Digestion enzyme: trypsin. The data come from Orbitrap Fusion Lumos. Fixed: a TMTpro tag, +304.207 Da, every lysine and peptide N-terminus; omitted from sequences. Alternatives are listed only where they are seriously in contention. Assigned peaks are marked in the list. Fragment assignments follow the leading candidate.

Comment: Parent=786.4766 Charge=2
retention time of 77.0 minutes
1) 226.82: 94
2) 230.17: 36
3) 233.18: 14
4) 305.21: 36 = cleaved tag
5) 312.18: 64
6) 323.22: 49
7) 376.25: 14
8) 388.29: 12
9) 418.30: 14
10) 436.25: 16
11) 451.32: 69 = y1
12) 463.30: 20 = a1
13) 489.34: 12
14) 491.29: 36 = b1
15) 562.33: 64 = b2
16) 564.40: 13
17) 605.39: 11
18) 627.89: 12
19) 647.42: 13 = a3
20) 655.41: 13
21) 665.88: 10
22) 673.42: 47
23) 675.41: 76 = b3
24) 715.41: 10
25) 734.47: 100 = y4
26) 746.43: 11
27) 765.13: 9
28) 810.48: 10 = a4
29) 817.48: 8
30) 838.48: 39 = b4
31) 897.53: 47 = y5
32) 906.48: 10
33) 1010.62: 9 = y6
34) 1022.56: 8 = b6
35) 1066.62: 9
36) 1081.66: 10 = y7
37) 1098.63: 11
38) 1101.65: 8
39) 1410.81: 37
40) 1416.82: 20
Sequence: WAIYPSVK
Assignment confidence: 99%
Also possible: -
Mods: only the fixed ones
Elemental formula: C64[13C]14H120N12[15N]4O17
Calculated monoisotopic mass: 1570.9368 Da
Explained intensity: 49%
Backbone bonds with an ion: 6 of 7
Order not fixed by the main ion series: P5-S6